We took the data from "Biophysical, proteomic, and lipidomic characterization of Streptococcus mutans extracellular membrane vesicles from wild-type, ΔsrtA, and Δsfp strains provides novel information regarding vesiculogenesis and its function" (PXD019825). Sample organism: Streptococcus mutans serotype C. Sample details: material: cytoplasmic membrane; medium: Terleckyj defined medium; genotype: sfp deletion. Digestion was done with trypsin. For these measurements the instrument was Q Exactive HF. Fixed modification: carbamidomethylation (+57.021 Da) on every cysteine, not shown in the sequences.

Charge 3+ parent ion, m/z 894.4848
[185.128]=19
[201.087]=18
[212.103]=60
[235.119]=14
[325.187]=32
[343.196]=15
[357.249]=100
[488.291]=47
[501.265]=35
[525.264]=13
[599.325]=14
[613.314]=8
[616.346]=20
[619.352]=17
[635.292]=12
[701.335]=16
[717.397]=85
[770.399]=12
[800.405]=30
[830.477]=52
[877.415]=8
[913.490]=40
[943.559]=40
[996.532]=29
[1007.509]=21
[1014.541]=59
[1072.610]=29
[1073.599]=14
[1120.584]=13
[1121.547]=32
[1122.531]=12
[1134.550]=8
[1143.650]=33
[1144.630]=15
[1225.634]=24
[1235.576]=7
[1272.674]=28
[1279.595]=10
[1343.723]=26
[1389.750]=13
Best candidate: FFPHTAVITPNLAEAELLTQMPIK
ID confidence: 0.99
Not ruled out: n/a
PTMs: none
Chemical formula: C125H197N29O34S
Calculated monoisotopic mass: 2680.4298 Da
Precursor error: +1.0 ppm
Bonds covered: 15 of 23
Protein match: pyridoxal kinase (IGS65_008065, A0AAX1K207)
Position in protein: 126-149
Precursor neutral mass: 2680.433 Da
Matched peaks:
[185.128]=19 "LA internal"
[201.087]=18 "AE internal"
[212.103]=60 "PN internal"
[235.119]=14 "PH internal"
[325.187]=32 "PNL internal"
[343.196]=15 "LTQ internal"
[357.249]=100 "y3"
[488.291]=47 "y4"
[501.265]=35 "n/a"
[525.264]=13 "PNLAE internal"
[599.325]=14 "y5-NH3"
[613.314]=8 "b11^2"
[616.346]=20 "y5"
[619.352]=17 "PHTAVI internal"
[635.292]=12 "n/a"
[701.335]=16 "b6"
[717.397]=85 "y6"
[770.399]=12 "n/a"
[800.405]=30 "b7"
[830.477]=52 "y7"
[877.415]=8 "n/a"
[913.490]=40 "b8"
[943.559]=40 "y8"
[996.532]=29 "b9-H2O"
[1007.509]=21 "n/a"
[1014.541]=59 "b9"
[1072.610]=29 "y9"
[1073.599]=14 "n/a"
[1120.584]=13 "n/a"
[1121.547]=32 "n/a"
[1122.531]=12 "n/a"
[1134.550]=8 "n/a"
[1143.650]=33 "y10"
[1144.630]=15 "n/a"
[1225.634]=24 "b11"
[1235.576]=7 "n/a"
[1272.674]=28 "y11"
[1279.595]=10 "n/a"
[1343.723]=26 "y12"
[1389.750]=13 "n/a"